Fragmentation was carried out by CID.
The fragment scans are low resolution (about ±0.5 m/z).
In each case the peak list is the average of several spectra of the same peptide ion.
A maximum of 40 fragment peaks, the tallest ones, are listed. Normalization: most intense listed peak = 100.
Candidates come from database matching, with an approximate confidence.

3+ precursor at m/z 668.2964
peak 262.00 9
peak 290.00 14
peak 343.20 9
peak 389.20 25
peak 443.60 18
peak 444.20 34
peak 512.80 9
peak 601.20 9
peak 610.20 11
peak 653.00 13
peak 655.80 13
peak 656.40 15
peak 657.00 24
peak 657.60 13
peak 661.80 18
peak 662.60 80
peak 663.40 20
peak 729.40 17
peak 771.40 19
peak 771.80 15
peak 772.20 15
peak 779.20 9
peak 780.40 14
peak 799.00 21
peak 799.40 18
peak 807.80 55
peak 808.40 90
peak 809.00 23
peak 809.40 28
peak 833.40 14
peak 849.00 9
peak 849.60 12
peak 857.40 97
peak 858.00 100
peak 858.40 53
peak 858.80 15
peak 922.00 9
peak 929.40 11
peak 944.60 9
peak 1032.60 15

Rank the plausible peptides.
C[Carbamidomethyl]EVGTTHWAQC[Carbamidomethyl]NDTPVK
Reliability: 99%

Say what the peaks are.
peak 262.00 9 [a2]
peak 290.00 14 [b2]
peak 343.20 9 [y3]
peak 389.20 25 [b3]
peak 443.60 18 [?]
peak 444.20 34 [y4]
peak 512.80 9 [b9-H2O 2+]
peak 601.20 9 [?]
peak 610.20 11 [y10 2+]
peak 653.00 13 [?]
peak 655.80 13 [?]
peak 656.40 15 [y6-NH3]
peak 657.00 24 [b11-H2O 2+]
peak 657.60 13 [?]
peak 661.80 18 [?]
peak 662.60 80 [p-H2O 3+]
peak 663.40 20 [?]
peak 729.40 17 [?]
peak 771.40 19 [?]
peak 771.80 15 [?]
peak 772.20 15 [?]
peak 779.20 9 [y13 2+]
peak 780.40 14 [b13 2+]
peak 799.00 21 [?]
peak 799.40 18 [?]
peak 807.80 55 [y14 2+]
peak 808.40 90 [?]
peak 809.00 23 [?]
peak 809.40 28 [?]
peak 833.40 14 [y7]
peak 849.00 9 [?]
peak 849.60 12 [?]
peak 857.40 97 [y15 2+]
peak 858.00 100 [?]
peak 858.40 53 [?]
peak 858.80 15 [?]
peak 922.00 9 [y16 2+]
peak 929.40 11 [?]
peak 944.60 9 [?]
peak 1032.60 15 [y9]

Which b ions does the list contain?
b2, b3 and b13.

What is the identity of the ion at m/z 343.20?
You are looking at y3 at m/z 343.20, which corresponds to the last 3 residues (PVK), charge 1+.

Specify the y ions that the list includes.
y3, y4, y7, y9, y10, y13, y14, y15 and y16.